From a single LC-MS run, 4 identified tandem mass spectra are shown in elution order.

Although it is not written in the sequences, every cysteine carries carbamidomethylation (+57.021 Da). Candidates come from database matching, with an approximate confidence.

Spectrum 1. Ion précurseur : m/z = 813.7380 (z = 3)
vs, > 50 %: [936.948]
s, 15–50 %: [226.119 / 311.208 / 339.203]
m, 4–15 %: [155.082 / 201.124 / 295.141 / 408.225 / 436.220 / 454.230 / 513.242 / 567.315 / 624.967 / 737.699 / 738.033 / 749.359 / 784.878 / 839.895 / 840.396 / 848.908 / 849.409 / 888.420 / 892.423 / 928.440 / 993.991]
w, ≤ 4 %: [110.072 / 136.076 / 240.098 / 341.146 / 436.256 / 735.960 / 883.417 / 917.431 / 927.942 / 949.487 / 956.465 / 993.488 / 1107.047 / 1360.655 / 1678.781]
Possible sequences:
* DLPGAIPPPMSAAHQLQAMHAQSA (90%)
Cleavages seen: 7 of 23
Source protein: Arginine-glutamic acid dipeptide repeats protein (RERE, Q9P2R6)
Residues: 1502-1525
Precursor neutral mass: 2438.192 Da
Explained peaks:
936.948: y18(2+)
226.119: internal PGA
339.203: internal LPGA
454.230: b5
888.420: y17(2+)
155.082: internal PG
738.033: y22(3+) isotope
201.124: a2
993.991: y19(2+) isotope
436.220: b5-18
567.315: b6
513.242: y5
928.440: y18-17(2+)
840.396: y16(2+) isotope
737.699: y22(3+)
839.895: y16(2+)
993.488: y19(2+)
927.942: y18-18(2+)
110.072: imm H
436.256: internal PGAIP
956.465: y9
1678.781: y16

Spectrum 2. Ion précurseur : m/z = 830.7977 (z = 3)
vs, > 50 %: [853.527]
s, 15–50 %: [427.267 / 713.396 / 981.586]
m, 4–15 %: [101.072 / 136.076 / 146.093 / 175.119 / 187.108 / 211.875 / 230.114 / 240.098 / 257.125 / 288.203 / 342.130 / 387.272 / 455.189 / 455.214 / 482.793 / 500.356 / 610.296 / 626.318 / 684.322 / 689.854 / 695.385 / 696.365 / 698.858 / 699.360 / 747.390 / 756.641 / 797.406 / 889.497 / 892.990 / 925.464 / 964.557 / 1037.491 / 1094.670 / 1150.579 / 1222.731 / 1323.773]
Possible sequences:
* [+42.0106]-TAEKLKPEDITQIQPQQLVLR (90%)
Cleavages seen: 10 of 20
Source protein: Integrin beta-1 (ITGB1, P05556)
Residues: 102-122
Precursor neutral mass: 2489.371 Da
Explained peaks:
853.527: y7
981.586: y8
427.267: y7(2+)
1094.670: y9
230.114: internal TQ
101.072: imm Q
175.119: y1
257.125: internal QQ
288.203: y2
342.130: internal PED
684.322: internal PEDITQ
187.108: a2
1222.731: y10
455.214: b4-17
387.272: y3
500.356: y4
964.557: y8-17
889.497: y15(2+)
1323.773: y11

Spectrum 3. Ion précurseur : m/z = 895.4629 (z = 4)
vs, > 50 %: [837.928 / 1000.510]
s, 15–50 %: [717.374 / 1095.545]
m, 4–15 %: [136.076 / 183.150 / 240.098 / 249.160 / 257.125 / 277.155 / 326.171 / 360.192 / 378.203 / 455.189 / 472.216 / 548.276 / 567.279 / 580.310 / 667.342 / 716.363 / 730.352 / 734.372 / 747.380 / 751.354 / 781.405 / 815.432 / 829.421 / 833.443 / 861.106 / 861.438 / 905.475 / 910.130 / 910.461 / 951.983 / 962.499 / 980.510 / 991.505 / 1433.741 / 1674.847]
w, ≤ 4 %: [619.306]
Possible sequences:
* [+43.0058]-SANRYLTLDQVFKPLDPGSPQLPEHLESQQK (90%)
Cleavages seen: 7 of 30
Source protein: Forkhead box protein M1 (FOXM1, Q08050)
Residues: 313-343
Precursor neutral mass: 3577.822 Da
Explained peaks:
837.928: y15(2+)
1000.510: y18(2+)
1095.545: y9
717.374: y12(2+)
249.160: internal YL-28
136.076: imm Y
326.171: internal PLD
1433.741: y12
277.155: internal YL
667.342: y18(3+)
378.203: internal YLT
567.279: internal PLDPGS
257.125: internal QQ
991.505: y18-18(2+)
548.276: y9(2+)
829.421: y15-17(2+)
360.192: internal YLT-18
580.310: internal PGSPQL
951.983: y17(2+)
962.499: b8
781.405: b13-18(2+)
1674.847: y15
619.306: y5

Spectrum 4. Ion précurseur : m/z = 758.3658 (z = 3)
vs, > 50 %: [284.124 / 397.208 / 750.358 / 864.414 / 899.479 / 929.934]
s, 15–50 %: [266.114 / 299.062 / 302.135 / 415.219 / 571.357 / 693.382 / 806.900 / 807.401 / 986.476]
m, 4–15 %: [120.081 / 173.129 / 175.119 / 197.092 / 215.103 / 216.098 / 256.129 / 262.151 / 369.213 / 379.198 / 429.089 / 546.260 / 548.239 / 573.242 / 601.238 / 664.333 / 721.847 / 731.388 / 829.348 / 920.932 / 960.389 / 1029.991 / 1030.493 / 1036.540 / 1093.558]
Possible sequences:
* [+42.0106]-ATSLMDIGDSFGHPACPLVSR (99%)
Cleavages seen: 15 of 20
Source protein: Zinc finger MYM-type protein 5 (ZMYM5, Q9UJ78)
Residues: 25-45
Precursor neutral mass: 2272.076 Da
Explained peaks:
929.934: y17(2+)
899.479: y8
864.414: y16(2+)
750.358: y14(2+)
284.124: b3-18
397.208: b4-18
807.401: y15(2+) isotope
806.900: y15(2+)
415.219: b4
986.476: y18(2+)
302.135: b3
571.357: y5
664.333: y12(2+)
1093.558: y10
215.103: b2
197.092: b2-18
1030.493: y19(2+) isotope
721.847: y13(2+)
1036.540: y9
1029.991: y19(2+)
731.388: y6
546.260: b5
175.119: y1
920.932: y17-18(2+)
120.081: imm F
262.151: y2

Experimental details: This one is from Homo sapiens. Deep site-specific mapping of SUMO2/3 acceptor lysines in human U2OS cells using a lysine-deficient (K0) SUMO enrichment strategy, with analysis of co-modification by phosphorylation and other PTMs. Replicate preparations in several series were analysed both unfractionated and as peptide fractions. Which fragmentation method? HCD.